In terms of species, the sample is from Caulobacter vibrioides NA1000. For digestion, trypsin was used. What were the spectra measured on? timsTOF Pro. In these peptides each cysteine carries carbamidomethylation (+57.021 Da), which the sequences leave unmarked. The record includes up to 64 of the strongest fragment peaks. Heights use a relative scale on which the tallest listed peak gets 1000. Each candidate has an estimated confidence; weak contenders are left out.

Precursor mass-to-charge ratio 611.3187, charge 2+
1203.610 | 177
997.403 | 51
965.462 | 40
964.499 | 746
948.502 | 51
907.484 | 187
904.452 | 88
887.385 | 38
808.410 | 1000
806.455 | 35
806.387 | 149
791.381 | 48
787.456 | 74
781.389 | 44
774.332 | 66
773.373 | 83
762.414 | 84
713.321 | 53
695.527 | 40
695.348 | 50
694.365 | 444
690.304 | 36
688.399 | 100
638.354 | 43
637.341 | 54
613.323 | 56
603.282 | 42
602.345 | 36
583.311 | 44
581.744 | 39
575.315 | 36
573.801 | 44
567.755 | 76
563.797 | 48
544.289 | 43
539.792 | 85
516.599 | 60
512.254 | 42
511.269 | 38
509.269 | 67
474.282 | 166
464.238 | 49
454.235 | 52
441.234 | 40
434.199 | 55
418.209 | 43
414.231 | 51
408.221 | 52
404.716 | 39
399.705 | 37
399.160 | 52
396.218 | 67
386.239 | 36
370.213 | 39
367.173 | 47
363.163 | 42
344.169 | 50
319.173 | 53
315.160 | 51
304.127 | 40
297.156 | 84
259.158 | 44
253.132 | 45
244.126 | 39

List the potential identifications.
GSIGVNGYLWR
Probability correct: 99%
Alternative assignments: none

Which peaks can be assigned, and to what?
297.156 (b4-18), 315.160 (b4), 344.169 (y2-17), 386.239 (a5), 396.218 (b5-18), 404.716 (y6^2+), 414.231 (b5), 434.199 (int(VNGY)), 454.235 (y7^2+), 474.282 (y3), 573.801 (y10-18^2+), 637.341 (y4), 694.365 (y5), 791.381 (y6-17), 808.410 (y6), 907.484 (y7), 964.499 (y8)

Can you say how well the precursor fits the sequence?
Compared with the calculated m/z (611.3224), the error amounts to -6.0 ppm.

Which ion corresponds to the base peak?
The annotation at m/z 808.410 is y6, which stands for the last 6 residues (NGYLWR), charge 1+.